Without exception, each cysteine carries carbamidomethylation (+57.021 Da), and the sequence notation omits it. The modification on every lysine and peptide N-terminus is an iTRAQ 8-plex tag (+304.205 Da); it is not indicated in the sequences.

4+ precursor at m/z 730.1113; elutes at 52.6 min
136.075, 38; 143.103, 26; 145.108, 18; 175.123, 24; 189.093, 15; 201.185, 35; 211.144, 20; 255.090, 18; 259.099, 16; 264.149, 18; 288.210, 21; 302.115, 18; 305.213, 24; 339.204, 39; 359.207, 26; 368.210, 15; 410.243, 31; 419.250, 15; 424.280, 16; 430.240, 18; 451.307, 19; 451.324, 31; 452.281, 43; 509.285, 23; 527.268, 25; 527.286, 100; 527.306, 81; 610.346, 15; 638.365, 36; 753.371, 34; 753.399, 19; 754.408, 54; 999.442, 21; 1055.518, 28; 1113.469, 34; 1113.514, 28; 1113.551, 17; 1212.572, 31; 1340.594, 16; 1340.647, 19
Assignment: FWDMDNVQPLQAIDADGGLPASPR (99%)
PTMs: only the fixed ones
Formula: C122[13C]7H197N34[15N]O40S
Matched peaks:
  211.14 internal PL
  264.15 y5^2+
  302.12 internal WD
  305.21 tag ion
  339.20 internal QPL
  359.21 y3
  410.24 internal PLQA
  424.28 a1
  430.24 y4
  452.28 b1
  509.29 y5-18
  527.29 y5
  638.37 b2
  753.40 b3
  754.41 y8
  999.44 b5
  1055.52 y11
  1113.51 b6
  1212.57 b7
  1340.65 b8

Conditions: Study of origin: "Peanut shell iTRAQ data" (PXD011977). Organism: Arachis hypogaea. Sample conditions: run type: fraction series; material: shell; extract: high-pH reversed-phase peptide fraction; itraq channels: mixed treatment conditions. The peptides result from digestion with trypsin. Instrument for these spectra: TripleTOF 5600.